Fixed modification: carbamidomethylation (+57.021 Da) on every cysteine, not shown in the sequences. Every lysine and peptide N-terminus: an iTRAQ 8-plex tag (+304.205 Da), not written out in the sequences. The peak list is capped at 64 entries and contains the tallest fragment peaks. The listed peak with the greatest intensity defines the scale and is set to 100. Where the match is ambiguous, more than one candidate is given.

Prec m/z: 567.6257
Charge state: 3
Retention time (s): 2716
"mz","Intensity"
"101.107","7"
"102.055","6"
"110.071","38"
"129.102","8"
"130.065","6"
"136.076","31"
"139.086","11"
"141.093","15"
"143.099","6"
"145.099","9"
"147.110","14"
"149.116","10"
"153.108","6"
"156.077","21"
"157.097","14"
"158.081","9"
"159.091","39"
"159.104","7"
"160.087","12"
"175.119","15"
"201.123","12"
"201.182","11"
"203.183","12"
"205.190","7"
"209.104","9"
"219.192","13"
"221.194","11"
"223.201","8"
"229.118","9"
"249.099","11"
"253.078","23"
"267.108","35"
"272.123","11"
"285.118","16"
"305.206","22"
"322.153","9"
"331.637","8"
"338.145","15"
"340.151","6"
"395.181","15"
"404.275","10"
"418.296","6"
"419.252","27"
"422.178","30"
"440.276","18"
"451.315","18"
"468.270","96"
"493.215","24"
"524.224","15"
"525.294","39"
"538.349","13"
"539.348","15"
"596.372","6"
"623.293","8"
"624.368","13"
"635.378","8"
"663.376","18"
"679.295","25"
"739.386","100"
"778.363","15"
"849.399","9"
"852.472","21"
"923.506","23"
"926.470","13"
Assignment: YGVDLAVWAHEH
Estimated confidence: confident
Alternative assignments: -
Precursor error: -4.3 ppm; Intensity explained: 64%; Bonds covered: 11 of 11; Precursor neutral mass: 1699.855 Da; Specificity: one end was not made by the enzyme; Residues the ladder does not order: none
Peak identities:
| m/z | ion |
|---|---|
| 156.08 | y1 |
| 285.12 | y2 |
| 422.18 | y3 |
| 493.22 | y4 |
| 679.30 | y5 |
| 340.15 | y5++ |
| 778.36 | y6 |
| 849.40 | y7 |
| 468.27 | b1 |
| 525.29 | b2 |
| 624.37 | b3 |
| 739.39 | b4 |
| 852.47 | b5 |
| 923.51 | b6 |
| 267.11 | y2-H2O |
| 440.28 | a1 |
| 596.37 | a3 |
| 129.10 | internal GV-CO |
| 157.10 | internal GV |
| 201.12 | internal DL-CO |
| 209.10 | internal AH |
| 229.12 | internal DL |
| 272.12 | internal GVD |
| 338.15 | internal AHE |
| 395.18 | internal WAH |
| 524.22 | internal WAHE |
| 102.06 | immonium E |
| 110.07 | immonium H |
| 136.08 | immonium Y |
| 159.09 | immonium W |

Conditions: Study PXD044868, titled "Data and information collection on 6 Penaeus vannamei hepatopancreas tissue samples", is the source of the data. organism=Penaeus vannamei. Conditions of this sample: material: hepatopancreas; treatment: white spot syndrome virus infection; time: 12 h post infection. Peptides were produced with trypsin as the protease. Acquisition was done on Q Exactive HF.